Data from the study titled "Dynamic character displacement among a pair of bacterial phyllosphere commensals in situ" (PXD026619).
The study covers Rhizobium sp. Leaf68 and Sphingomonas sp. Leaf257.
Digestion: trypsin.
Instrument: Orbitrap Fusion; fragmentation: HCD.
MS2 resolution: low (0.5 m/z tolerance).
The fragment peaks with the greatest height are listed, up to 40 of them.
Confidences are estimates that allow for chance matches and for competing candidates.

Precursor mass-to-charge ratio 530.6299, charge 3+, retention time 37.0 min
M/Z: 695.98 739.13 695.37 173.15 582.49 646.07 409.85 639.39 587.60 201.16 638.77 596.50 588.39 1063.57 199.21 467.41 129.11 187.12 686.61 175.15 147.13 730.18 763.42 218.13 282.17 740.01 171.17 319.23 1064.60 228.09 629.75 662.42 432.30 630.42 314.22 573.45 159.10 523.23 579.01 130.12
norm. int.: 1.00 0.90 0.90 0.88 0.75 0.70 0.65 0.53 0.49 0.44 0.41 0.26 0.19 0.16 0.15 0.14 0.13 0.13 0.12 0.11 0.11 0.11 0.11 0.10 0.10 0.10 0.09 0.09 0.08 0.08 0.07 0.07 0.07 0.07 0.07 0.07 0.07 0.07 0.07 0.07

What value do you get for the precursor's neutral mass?
1588.868 Da. Working: subtract the proton mass 1.00728 from the m/z, then multiply by 3.

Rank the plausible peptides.
LSVVQGDKTTELTAK, confident

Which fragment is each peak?
739.13 [y14++], 695.37 [y13++], 173.15 [a2], 646.07 [y12++], 201.16 [b2], 596.50 [y11++], 1063.57 [y10], 129.11 [y1-H2O], 686.61 [y13-H2O++ or b13++], 147.13 [y1], 763.42 [y7], 218.13 [y2], 282.17 [b3-H2O], 319.23 [y3], 1064.60 [y10 iso1], 662.42 [y6], 432.30 [y4], 523.23 [y10-H2O++]

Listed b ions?
b2.

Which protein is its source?
Dihydrolipoyl dehydrogenase (NS319_02825, A0A147I5J7, Sphingomonas sanguinis), residues 122 to 136; number of other genes with the same peptide: 2.

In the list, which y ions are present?
y1, y2, y3, y4, y6, y7, y10, y11, y12, y13 and y14.

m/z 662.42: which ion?
Peak m/z 662.42 -> y6: the last 6 residues (TELTAK), charge 1+.